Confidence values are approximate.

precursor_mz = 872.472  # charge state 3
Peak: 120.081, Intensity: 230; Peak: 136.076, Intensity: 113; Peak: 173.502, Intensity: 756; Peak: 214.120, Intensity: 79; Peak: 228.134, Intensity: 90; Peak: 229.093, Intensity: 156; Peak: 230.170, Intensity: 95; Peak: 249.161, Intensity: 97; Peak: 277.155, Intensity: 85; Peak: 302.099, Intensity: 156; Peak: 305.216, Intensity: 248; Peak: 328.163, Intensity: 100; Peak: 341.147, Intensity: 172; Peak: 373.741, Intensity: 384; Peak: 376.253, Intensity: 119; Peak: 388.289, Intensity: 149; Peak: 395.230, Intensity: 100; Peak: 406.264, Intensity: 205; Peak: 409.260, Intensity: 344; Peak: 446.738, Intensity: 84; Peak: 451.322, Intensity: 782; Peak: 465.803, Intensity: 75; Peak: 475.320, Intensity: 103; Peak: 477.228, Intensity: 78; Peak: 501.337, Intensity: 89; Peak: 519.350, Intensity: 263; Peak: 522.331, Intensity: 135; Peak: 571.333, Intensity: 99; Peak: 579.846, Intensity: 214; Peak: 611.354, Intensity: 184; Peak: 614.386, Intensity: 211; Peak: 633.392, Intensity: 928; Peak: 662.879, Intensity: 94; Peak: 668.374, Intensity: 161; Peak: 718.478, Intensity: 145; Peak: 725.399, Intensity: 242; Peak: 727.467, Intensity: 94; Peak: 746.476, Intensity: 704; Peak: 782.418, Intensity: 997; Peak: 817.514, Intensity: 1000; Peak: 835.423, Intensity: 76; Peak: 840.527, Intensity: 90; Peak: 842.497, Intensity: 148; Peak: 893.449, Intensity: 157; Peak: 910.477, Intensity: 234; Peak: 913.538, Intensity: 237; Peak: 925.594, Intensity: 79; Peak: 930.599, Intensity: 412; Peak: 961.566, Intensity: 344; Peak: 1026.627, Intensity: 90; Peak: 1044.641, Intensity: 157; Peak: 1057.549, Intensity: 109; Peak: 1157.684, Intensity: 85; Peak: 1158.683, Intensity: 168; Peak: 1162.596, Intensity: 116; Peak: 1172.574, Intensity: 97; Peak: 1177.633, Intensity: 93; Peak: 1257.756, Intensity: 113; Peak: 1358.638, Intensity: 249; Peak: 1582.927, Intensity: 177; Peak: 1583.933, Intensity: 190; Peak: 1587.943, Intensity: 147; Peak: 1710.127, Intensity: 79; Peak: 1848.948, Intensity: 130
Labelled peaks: 451.322 is y1 +K[TMTpro], 611.354 is y2 +C[Carbamidomethyl], 668.374 is y3 +G, 725.399 is y4 +G, 782.418 is y5 +G, 910.477 is y6 +Q, 1057.549 is y7 +F, 1172.574 is y8 +D, 1358.638 is y10 +GE, 406.264 is b1 +[TMTpro]-T, 519.350 is b2 +I, 633.392 is b3 +N, 746.476 is b4 +I, 817.514 is b5 +A, 930.599 is b6 +L, 1044.641 is b7 +N, 1158.683 is b8 +N, 1257.756 is b9 +V, 893.449 is y6-NH3, 501.337 is b2-H2O, 1026.627 is b7-H2O, 718.478 is a4, 214.120 is int(NV), 228.134 is int(IN), 229.093 is int(NN), 302.099 is int(GED), 328.163 is int(NNV), 120.081 is immonium F, 305.216 is cleaved tag
Peptide call: [TMTpro]-TINIALNNVGEDFQGGGC[Carbamidomethyl]K[TMTpro], probable
PTMs: a TMTpro tag on the N-terminus, carbamidomethylation on C18 and a TMTpro tag on K19 | Monoisotopic mass: 2614.3670 Da | Explained intensity: 60% | Protein's organism: Mus musculus | Observed mass: 2614.394 Da

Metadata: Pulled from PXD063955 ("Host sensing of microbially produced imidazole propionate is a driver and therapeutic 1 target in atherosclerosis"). Sample source (organism): Mus musculus. The proteins underwent trypsin digestion. Measured on Orbitrap Fusion (HCD).